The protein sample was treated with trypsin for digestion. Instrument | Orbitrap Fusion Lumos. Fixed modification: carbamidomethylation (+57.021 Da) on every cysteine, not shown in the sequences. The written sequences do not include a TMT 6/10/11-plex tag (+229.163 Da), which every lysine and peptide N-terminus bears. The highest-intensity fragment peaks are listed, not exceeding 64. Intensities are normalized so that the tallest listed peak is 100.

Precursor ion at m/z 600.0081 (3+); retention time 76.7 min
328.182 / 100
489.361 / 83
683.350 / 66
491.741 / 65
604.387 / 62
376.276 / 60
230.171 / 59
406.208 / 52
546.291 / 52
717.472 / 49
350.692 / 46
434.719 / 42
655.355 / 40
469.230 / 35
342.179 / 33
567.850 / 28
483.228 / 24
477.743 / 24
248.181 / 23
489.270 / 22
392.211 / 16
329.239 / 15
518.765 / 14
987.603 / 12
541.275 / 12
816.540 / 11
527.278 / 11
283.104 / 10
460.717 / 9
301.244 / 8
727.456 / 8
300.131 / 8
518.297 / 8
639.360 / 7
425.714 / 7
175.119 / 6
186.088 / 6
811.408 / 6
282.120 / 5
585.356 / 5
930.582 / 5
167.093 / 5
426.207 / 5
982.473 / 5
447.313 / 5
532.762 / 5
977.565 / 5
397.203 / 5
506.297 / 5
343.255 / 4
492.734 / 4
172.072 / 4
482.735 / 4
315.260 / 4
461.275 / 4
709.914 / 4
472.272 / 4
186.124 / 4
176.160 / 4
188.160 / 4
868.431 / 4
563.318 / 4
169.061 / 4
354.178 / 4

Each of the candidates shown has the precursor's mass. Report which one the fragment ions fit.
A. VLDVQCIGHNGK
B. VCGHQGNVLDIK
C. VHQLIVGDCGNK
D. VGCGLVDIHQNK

The answer is VCGHQGNVLDIK, option B.

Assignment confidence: secure
What each peak is:
489.361	y2
683.350	b4
491.741	b7++
604.387	y3
376.276	y1
230.171	whole tag
406.208	b5++
546.291	b3
717.472	y4
434.719	b6++
655.355	a4
342.179	b4++
483.228	b7-NH3++
489.270	b2
329.239	b1
987.603	y7
541.275	b8++
816.540	y5
301.244	a1
300.131	int(QGN)
518.297	a3
425.714	b6-H2O++
186.088	int(QG)
811.408	b5
930.582	y6
426.207	b6-NH3++
982.473	b7
532.762	b8-NH3++
397.203	b5-H2O++
172.072	int(GN)
482.735	b7-H2O++
461.275	a2
868.431	b6